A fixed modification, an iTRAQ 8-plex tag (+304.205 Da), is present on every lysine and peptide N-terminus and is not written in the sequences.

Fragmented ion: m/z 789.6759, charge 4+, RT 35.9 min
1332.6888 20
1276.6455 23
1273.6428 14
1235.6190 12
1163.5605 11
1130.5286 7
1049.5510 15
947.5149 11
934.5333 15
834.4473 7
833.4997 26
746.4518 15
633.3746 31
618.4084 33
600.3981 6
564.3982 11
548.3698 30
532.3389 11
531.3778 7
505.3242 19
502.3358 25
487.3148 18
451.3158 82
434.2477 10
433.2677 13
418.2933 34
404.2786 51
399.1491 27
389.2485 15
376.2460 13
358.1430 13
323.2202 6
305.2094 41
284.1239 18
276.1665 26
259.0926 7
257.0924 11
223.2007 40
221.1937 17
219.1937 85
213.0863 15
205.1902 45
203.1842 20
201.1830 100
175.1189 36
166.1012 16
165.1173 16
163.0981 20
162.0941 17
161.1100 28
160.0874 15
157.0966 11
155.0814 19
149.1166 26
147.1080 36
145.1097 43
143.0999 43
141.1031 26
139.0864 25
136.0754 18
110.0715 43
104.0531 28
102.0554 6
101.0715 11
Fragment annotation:
y1 +R: 175.12
y3 +TL: 389.25
y4 +L: 502.34
y5 +M: 633.37
y6 +L: 746.45
y7 +S: 833.50
y8 +T: 934.53
y9 +D: 1049.55
y11 +GE: 1235.62
y12 +P: 1332.69
b1 +V: 404.28
b2 +T: 505.32
b3 +L: 618.41
b2-H2O: 487.31
b3-H2O: 600.40
internal-PAD: 284.12
internal-PGED: 399.15
E immonium: 102.06
M immonium: 104.05
intact tag: 305.21
Likeliest peptide: VTLPADKEMVMPGEDTSLMLTLR
Conf.: 0.99
Precursor mass error: -5.0 ppm
Explained intensity: 30%
Cleavages seen: 13 of 22
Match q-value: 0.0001
Protein: Elongation factor Tu (A0A3Q1FWW2)
Residues: 384-406

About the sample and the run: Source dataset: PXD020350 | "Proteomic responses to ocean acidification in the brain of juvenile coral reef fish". The sample was prepared from Acanthochromis polyacanthus. The study examines how elevated CO2 (short-term, long-term developmental and inter-generational exposure) affects the brain proteome of 5-week-old juvenile spiny damselfish whose parents were either behaviourally sensitive or tolerant to elevated CO2. Pools of three brains per treatment and parental phenotype were labelled with iTRAQ 8-plex, giving two experiments (two family lines) each mixing four CO2 treatments for two parental phenotypes. Conditions of this sample: material: whole brain; time: juvenile, 5 weeks old; extract: protein, tryptic peptides, SCX fractionated; mixed channels: control and elevated CO2 (short-term, long-term, inter-generational) for sensitive and tolerant parental phenotypes. The digest was prepared with trypsin. Acquisition instrument: Q Exactive HF.